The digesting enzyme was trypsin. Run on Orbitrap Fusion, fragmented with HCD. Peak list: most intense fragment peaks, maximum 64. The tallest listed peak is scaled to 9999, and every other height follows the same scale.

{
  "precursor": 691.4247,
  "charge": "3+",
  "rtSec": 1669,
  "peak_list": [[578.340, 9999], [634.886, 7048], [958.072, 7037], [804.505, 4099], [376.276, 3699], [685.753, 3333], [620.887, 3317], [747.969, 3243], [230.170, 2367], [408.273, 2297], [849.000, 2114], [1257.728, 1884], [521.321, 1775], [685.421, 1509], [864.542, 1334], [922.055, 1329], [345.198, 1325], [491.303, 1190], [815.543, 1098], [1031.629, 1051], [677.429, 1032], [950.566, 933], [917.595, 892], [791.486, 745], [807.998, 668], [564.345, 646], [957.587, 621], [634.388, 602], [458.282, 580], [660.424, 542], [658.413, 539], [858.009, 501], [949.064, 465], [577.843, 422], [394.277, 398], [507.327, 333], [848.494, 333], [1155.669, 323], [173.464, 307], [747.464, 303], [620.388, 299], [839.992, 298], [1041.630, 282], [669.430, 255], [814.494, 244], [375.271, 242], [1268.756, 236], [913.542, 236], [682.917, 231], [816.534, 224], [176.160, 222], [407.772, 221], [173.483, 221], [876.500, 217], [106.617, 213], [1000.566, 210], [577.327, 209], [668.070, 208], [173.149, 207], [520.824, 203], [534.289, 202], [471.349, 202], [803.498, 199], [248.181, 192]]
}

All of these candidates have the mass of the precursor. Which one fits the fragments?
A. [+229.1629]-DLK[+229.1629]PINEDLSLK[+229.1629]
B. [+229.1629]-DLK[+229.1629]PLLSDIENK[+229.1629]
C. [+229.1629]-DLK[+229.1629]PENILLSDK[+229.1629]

Answer: C

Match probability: 0.99
Labelled peaks: 230.17 whole tag; 345.20 b1+; 376.28 y1+; 408.27 b3++; 458.28 b2+; 471.35 int LK[+229.1629]; 491.30 y2+; 521.32 b5++; 578.34 y3+; 634.89 b7++; 682.92 b8-NH3++; 685.42 precursor-H2O+++; 685.75 precursor-NH3+++; 747.97 b9++; 791.49 b10++; 804.51 y5+; 808.00 y10++; 815.54 b3+; 839.99 b11-H2O++; 849.00 b11++; 864.54 y11++; 917.60 y6+; 1031.63 y7+; 1041.63 b5+; 1155.67 b6+; 1257.73 y9+; 1268.76 b7+